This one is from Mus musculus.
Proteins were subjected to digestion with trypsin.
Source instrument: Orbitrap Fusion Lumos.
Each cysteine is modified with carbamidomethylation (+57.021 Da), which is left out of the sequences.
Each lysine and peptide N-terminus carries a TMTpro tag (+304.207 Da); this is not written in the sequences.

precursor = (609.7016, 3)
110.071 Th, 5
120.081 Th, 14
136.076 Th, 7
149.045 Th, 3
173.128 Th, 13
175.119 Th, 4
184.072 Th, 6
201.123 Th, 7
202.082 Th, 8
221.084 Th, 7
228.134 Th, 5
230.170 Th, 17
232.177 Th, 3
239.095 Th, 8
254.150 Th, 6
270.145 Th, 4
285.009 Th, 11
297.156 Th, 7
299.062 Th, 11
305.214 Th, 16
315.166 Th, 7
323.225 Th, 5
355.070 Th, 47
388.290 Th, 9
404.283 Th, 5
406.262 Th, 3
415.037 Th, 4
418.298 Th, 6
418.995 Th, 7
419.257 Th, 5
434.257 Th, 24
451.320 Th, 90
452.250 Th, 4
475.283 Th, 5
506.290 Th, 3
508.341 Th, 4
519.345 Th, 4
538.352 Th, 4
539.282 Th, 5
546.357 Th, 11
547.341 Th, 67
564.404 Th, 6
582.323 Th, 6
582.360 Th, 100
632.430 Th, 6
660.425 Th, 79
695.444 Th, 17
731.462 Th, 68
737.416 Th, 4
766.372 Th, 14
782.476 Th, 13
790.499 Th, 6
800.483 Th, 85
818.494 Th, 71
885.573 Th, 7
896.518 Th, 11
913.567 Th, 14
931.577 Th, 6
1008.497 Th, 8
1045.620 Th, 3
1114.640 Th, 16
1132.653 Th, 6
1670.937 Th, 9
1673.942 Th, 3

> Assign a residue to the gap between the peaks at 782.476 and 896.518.
Gap: 114.042 | Match: asparagine (N) | Residue mass: 114.043

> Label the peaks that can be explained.
451.320 = y1 +K | 582.360 = y2 +M | 695.444 = y3 +L | 782.476 = y4 +S | 896.518 = y5 +N | 434.257 = b1 +E | 547.341 = b2 +L | 660.425 = b3 +L | 731.462 = b4 +A | 818.494 = b5 +S | 931.577 = b6 +I | 1045.620 = b7 +N | 1132.653 = b8 +S | 800.483 = b5-H2O | 913.567 = b6-H2O | 1114.640 = b8-H2O | 406.262 = a1 | 519.345 = a2 | 632.430 = a3 | 790.499 = a5 | 173.128 = SI-CO internal | 184.072 = NS-H2O internal | 201.123 = SI internal | 202.082 = NS internal | 228.134 = IN internal | 297.156 = SIN-H2O internal | 315.166 = SIN internal | 305.214 = tag ion

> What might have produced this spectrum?
1) ELLASINSLMK (0.99)

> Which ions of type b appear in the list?
b1, b2, b3, b4, b5, b6, b7 and b8.

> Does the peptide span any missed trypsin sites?
It has none.

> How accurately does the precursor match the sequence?
theoretical_mz=609.7017; error=-0.2 ppm.

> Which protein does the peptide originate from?
Nucleotide exchange factor SIL1 (Sil1, Q9EPK6), residues 452 to 462.